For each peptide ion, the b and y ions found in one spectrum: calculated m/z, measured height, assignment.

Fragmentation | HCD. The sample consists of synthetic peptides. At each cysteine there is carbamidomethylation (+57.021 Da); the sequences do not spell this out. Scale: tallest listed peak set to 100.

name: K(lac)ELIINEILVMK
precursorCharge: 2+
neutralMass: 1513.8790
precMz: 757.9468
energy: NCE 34
mass_to_charge: [147.113, 278.153, 330.166, 377.222, 443.250, 490.306, 556.334, 603.390, 669.418, 732.432, 846.475, 912.504, 959.559, 1025.588, 1072.643, 1185.728, 1314.770]
height: [18, 27, 100, 21, 99, 25, 10, 8, 2, 6, 26, 6, 41, 2, 26, 27, 7]
assignment: ["y1", "y2", "b2", "y3", "b3", "y4", "b4", "y5", "b5", "y6", "y7", "b7", "y8", "b8", "y9", "y10", "y11"]

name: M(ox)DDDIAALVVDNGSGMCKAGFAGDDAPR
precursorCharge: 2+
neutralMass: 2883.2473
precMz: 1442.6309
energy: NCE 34
mass_to_charge: [175.119, 272.172, 343.209, 458.236, 630.284, 701.321, 848.390, 905.411, 976.448]
height: [33, 69, 100, 43, 33, 59, 16, 73, 38]
assignment: ["y1", "y2", "y3", "y4", "y6", "y7", "y8", "y9", "y10"]

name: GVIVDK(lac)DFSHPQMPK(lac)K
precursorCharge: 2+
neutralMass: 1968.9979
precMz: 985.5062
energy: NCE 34
mass_to_charge: [147.113, 157.097, 270.181, 347.229, 369.250, 444.282, 484.277, 575.322, 643.814, 684.393, 703.381, 743.872, 799.420, 800.433, 850.919, 937.492, 946.488, 1024.524, 1170.579, 1171.593, 1286.620, 1395.690, 1486.736, 1526.731, 1601.763, 1700.831]
height: [16, 13, 74, 20, 7, 100, 3, 21, 2, 3, 3, 4, 2, 84, 8, 10, 2, 10, 10, 17, 17, 8, 7, 7, 19, 10]
assignment: ["y1", "b2", "b3", "y2", "b4", "y3", "b5", "y4", "y10 2+", "b6", "y5", "y11 2+", "b7", "y6", "y13 2+", "y7", "b8", "y8", "b10", "y9", "y10", "b12", "y11", "b13", "y12", "y13"]

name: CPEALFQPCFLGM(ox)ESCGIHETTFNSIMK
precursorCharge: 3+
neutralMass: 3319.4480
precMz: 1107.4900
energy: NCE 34
mass_to_charge: [147.113, 278.153, 478.269, 941.476, 1070.519]
height: [100, 44, 27, 23, 27]
assignment: ["y1", "y2", "y4", "y8", "y9"]

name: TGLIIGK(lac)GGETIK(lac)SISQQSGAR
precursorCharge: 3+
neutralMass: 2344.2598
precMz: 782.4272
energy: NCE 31
mass_to_charge: [159.076, 175.119, 195.608, 246.156, 259.638, 272.160, 303.178, 323.667, 367.183, 385.245, 390.210, 423.725, 498.329, 518.268, 550.303, 555.350, 567.299, 623.841, 646.327, 733.359, 755.466, 795.908, 812.488, 846.443, 869.509, 933.475, 998.552, 1022.052, 1050.563, 1099.599, 1133.591, 1212.683, 1246.675, 1347.723, 1412.800, 1476.765, 1499.832, 1590.808]
height: [4, 18, 1, 2, 1, 48, 11, 1, 1, 36, 26, 1, 14, 16, 1, 2, 6, 1, 26, 100, 10, 1, 5, 25, 2, 69, 4, 1, 1, 9, 35, 7, 4, 2, 1, 1, 1, 1]
assignment: ["b2", "y1", "y4 2+", "y2", "y5 2+", "b3", "y3", "y6 2+", "y7 2+", "b4", "y4", "y8 2+", "b5", "y5", "b11 2+", "b6", "y10 2+", "y11 2+", "y6", "y7", "b7", "y15 2+", "b8", "y8", "b9", "y9", "b10", "b19 2+", "b20 2+", "b11", "y10", "b12", "y11", "y12", "b13", "y13", "b14", "y15"]

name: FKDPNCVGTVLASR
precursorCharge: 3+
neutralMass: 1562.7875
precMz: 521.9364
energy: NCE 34
mass_to_charge: [175.119, 223.640, 262.151, 276.171, 301.650, 333.188, 352.208, 381.666, 391.198, 446.272, 488.250, 510.234, 545.341, 602.293, 646.388, 703.410, 762.324, 802.478, 861.392, 918.414, 1019.461, 1076.552, 1118.530]
height: [19, 1, 6, 7, 5, 29, 1, 5, 10, 56, 2, 2, 23, 12, 18, 100, 14, 9, 3, 2, 3, 1, 2]
assignment: ["y1", "y4 2+", "y2", "b2", "b5 2+", "y3", "y7 2+", "b6 2+", "b3", "y4", "b4", "b9 2+", "y5", "b5", "y6", "y7", "b6", "y8", "b7", "b8", "b9", "y10", "b10"]

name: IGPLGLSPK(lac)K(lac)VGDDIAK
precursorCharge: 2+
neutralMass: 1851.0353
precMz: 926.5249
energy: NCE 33
mass_to_charge: [147.113, 171.113, 218.150, 268.166, 331.234, 381.250, 438.271, 446.261, 468.282, 551.355, 559.309, 561.288, 607.835, 618.309, 638.387, 651.351, 717.378, 841.472, 869.983, 917.494, 935.556, 1117.610, 1214.663, 1301.695, 1414.779, 1471.800, 1521.816, 1584.884]
height: [12, 3, 13, 42, 4, 10, 26, 11, 7, 9, 2, 5, 10, 29, 4, 6, 23, 14, 8, 19, 2, 8, 100, 74, 14, 38, 3, 8]
assignment: ["y1", "b2", "y2", "b3", "y3", "b4", "b5", "y4", "b9 2+", "b6", "y9 2+", "y5", "y10 2+", "y6", "b7", "y11 2+", "y7", "y15 2+", "y16 2+", "y8", "b9", "y9", "y10", "y11", "y12", "y13", "b14", "y14"]

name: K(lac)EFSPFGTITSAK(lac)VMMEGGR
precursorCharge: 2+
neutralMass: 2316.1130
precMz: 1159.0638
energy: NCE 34
mass_to_charge: [175.119, 232.140, 289.162, 330.166, 418.204, 477.234, 549.245, 564.266, 680.285, 779.354, 808.388, 877.434, 920.950, 966.457, 979.470, 1050.507, 1137.539, 1238.587, 1351.671, 1452.719, 1509.740, 1656.808, 1753.861, 1840.893, 1987.962]
height: [12, 2, 30, 77, 16, 55, 19, 13, 40, 30, 3, 7, 2, 3, 27, 24, 48, 100, 47, 26, 55, 18, 100, 17, 7]
assignment: ["y1", "y2", "y3", "b2", "y4", "b3", "y5", "b4", "y6", "y7", "b6", "y16 2+", "y17 2+", "b8", "y8", "y9", "y10", "y11", "y12", "y13", "y14", "y15", "y16", "y17", "y18"]

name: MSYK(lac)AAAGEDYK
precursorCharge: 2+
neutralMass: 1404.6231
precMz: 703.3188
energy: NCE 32
mass_to_charge: [147.113, 219.080, 310.176, 382.143, 425.203, 512.751, 554.246, 582.259, 594.283, 611.267, 630.266, 653.296, 682.304, 724.333, 753.341, 795.371, 824.378, 1024.495, 1187.558, 1274.590]
height: [25, 19, 41, 8, 18, 6, 9, 5, 11, 26, 1, 5, 31, 1, 49, 1, 100, 21, 15, 10]
assignment: ["y1", "b2", "y2", "b3", "y3", "y9 2+", "y4", "b4", "y10 2+", "y5", "b11 2+", "b5", "y6", "b6", "y7", "b7", "y8", "y9", "y10", "y11"]

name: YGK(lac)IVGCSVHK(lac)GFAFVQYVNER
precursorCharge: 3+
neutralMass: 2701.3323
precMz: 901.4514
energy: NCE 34
mass_to_charge: [175.119, 211.108, 221.092, 304.162, 418.204, 421.208, 517.273, 534.292, 633.361, 680.336, 808.395, 833.920, 907.463, 1035.497, 1054.532, 1125.569, 1272.637, 1329.659, 1529.775, 1666.834]
height: [21, 2, 4, 3, 8, 100, 7, 7, 2, 15, 20, 15, 18, 5, 17, 18, 11, 57, 28, 14]
assignment: ["y1", "b3 2+", "b2", "y2", "y3", "b3", "y4", "b4", "b5", "y5", "y6", "y13 2+", "y7", "y17 2+", "y8", "y9", "y10", "y11", "y12", "y13"]

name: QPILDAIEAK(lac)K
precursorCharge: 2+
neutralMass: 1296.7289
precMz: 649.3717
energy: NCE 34
mass_to_charge: [147.113, 226.119, 339.203, 347.229, 418.266, 547.309, 660.393, 731.430, 846.457, 951.515, 959.541, 1072.625, 1151.631]
height: [38, 5, 9, 56, 46, 50, 29, 59, 100, 21, 57, 36, 4]
assignment: ["y1", "b2", "b3", "y2", "y3", "y4", "y5", "y6", "y7", "b9", "y8", "y9", "b10"]

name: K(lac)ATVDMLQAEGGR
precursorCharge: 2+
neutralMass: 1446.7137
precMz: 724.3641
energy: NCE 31
mass_to_charge: [175.119, 232.140, 272.160, 289.162, 309.154, 365.696, 373.208, 416.218, 418.204, 472.277, 489.242, 587.304, 588.788, 608.798, 617.300, 624.306, 637.308, 730.384, 831.428, 861.425, 976.452, 1030.524, 1075.520, 1159.566, 1176.568, 1247.605, 1273.609]
height: [20, 4, 82, 37, 1, 2, 78, 1, 17, 7, 30, 11, 1, 1, 40, 1, 1, 29, 1, 36, 100, 1, 31, 2, 79, 27, 1]
assignment: ["y1", "y2", "b2", "y3", "y6 2+", "y7 2+", "b3", "b7 2+", "y4", "b4", "y5", "b5", "y11 2+", "b11 2+", "y6", "y12 2+", "b12 2+", "y7", "b7", "y8", "y9", "b9", "y10", "b10", "y11", "y12", "b12"]

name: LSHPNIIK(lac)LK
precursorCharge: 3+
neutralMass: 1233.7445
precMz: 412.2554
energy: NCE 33
mass_to_charge: [147.113, 201.123, 260.197, 275.143, 338.182, 449.292, 460.313, 549.278, 573.397, 662.362, 686.481, 800.524, 897.577]
height: [22, 3, 33, 4, 36, 4, 100, 44, 32, 20, 11, 11, 49]
assignment: ["y1", "b2", "y2", "b5 2+", "b3", "y7 2+", "y3", "b5", "y4", "b6", "y5", "y6", "y7"]